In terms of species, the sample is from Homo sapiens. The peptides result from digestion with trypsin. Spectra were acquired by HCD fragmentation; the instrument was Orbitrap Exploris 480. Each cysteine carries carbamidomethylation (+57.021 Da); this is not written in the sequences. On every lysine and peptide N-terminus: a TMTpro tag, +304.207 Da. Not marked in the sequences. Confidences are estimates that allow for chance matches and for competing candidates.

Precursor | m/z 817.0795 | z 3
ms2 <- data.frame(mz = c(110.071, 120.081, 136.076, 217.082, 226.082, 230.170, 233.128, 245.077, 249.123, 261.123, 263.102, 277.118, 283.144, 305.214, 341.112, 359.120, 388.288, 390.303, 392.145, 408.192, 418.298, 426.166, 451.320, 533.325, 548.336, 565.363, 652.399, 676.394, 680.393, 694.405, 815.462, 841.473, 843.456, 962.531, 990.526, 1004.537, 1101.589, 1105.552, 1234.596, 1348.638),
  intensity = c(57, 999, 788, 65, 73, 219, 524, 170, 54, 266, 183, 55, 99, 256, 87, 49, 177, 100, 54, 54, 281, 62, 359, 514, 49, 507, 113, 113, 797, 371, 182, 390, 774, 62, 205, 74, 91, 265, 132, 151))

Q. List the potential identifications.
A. IDFYFDENPYFENK (prob. 0.99)

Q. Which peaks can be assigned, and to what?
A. 120.081 -> imm. F | 136.076 -> imm. Y | 217.082 -> DE-CO internal | 233.128 -> PY-CO internal | 245.077 -> DE internal | 249.123 -> FE-CO internal | 261.123 -> PY internal | 263.102 -> DF internal | 277.118 -> FE internal | 305.214 -> intact tag | 359.120 -> DEN internal | 390.303 -> a1 | 392.145 -> FDE internal | 408.192 -> PYF internal | 418.298 -> b1 | 426.166 -> DFY internal | 451.320 -> y1 | 533.325 -> b2 | 548.336 -> y2-NH3 | 565.363 -> y2 | 652.399 -> a3 | 676.394 -> y3-H2O | 680.393 -> b3 | 694.405 -> y3 | 815.462 -> a4 | 841.473 -> y4 | 843.456 -> b4 | 962.531 -> a5 | 990.526 -> b5 | 1004.537 -> y5 | 1101.589 -> y6 | 1105.552 -> b6 | 1234.596 -> b7 | 1348.638 -> b8

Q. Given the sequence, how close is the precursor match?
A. The m/z calculates to 817.0784, so the error is +1.3 ppm.